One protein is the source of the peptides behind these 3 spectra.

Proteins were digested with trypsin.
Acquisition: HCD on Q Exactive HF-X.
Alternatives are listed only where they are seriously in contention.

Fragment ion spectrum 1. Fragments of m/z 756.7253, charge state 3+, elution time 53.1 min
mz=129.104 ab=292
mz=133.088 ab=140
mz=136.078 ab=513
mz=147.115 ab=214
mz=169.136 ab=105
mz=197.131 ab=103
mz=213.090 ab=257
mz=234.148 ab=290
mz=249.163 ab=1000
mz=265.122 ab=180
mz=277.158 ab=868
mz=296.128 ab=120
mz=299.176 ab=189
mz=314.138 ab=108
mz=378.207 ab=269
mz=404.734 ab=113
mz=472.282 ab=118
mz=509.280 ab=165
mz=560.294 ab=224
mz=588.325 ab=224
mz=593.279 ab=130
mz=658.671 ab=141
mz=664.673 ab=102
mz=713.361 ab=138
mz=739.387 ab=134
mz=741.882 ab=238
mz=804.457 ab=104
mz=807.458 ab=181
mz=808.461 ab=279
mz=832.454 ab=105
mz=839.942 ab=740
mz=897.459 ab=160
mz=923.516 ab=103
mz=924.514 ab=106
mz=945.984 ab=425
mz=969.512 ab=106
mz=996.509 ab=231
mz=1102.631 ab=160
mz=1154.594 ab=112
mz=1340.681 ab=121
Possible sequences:
  IYTPDPVAAWNAHDQLLESK [secure]
What each peak is: 129.104: y(1)-H2O | 136.078: immonium Y | 147.115: y(1) | 169.136: internal-PV-CO | 197.131: internal-PV | 213.090: internal-PD | 234.148: y(2) | 249.163: a(2) | 265.122: internal-YT | 277.158: b(2) | 296.128: internal-TPD-H2O | 314.138: internal-TPD | 378.207: b(3) | 664.673: y(18)+++ | 741.882: y(13)++ | 832.454: y(7) | 839.942: y(15)++ | 897.459: y(16)++ | 945.984: y(17)++ | 969.512: y(8) | 996.509: y(18)++ | 1154.594: y(10) | 1340.681: y(11)

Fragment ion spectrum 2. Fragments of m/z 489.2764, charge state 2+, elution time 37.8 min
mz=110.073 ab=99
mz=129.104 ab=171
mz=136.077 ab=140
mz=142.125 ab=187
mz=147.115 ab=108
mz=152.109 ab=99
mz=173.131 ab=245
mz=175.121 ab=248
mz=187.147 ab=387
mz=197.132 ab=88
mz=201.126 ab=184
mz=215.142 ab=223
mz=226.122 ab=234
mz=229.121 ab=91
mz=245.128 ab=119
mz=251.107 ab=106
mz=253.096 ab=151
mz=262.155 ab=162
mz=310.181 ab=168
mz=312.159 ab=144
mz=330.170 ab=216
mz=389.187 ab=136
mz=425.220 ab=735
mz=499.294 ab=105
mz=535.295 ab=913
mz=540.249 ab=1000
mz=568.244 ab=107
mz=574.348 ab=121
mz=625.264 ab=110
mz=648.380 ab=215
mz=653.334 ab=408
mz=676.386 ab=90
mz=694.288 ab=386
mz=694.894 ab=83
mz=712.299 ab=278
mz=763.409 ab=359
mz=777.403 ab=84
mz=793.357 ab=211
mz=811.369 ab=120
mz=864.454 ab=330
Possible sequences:
  LTDIPQYK [secure]
What each peak is: 129.104: y(1)-H2O | 136.077: immonium Y | 147.115: y(1) | 187.147: a(2) | 197.132: b(2)-H2O | 215.142: b(2) | 310.181: y(2) | 312.159: b(3)-H2O | 330.170: b(3) | 389.187: internal-PQY | 535.295: y(4) | 648.380: y(5) | 763.409: y(6) | 864.454: y(7)

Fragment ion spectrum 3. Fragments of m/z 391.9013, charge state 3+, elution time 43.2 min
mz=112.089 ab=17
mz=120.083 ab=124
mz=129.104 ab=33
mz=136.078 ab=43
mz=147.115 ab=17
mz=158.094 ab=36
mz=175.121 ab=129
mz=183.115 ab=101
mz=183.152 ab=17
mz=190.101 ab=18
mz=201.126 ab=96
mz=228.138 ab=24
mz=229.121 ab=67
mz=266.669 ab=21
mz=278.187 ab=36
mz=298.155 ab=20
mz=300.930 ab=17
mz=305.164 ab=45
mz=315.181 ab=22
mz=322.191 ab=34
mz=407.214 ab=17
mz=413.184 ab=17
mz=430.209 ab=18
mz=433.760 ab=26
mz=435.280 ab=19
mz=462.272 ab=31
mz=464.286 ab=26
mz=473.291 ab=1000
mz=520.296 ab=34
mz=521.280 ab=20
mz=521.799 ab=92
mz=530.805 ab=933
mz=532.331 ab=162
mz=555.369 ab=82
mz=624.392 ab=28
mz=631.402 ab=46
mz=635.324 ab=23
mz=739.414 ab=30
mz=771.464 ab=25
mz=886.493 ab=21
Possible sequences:
  LDGTRVPIFR [secure]
What each peak is: 112.089: immonium R-NH3 | 120.083: immonium F | 158.094: y(1)-NH3 | 175.121: y(1) | 201.126: a(2) | 229.121: b(2) | 266.669: y(4)++ | 305.164: y(2)-NH3 | 315.181: internal-GTR | 322.191: y(2) | 430.209: internal-DGTR | 435.280: y(3) | 464.286: y(8)-H2O++ | 473.291: y(8)++ | 521.799: y(9)-H2O++ | 530.805: y(9)++ | 532.331: y(4) | 631.402: y(5) | 739.414: b(7)

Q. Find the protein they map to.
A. Aminopeptidase (RAK27_08265, A0AAW9JPS3, Carnobacterium maltaromaticum).

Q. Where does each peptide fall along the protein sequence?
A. LTDIPQYK (79-86), IYTPDPVAAWNAHDQLLESK (182-201), LDGTRVPIFR (398-407).

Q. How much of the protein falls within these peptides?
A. The peptides include 38 of the 412 residues of the protein (9%).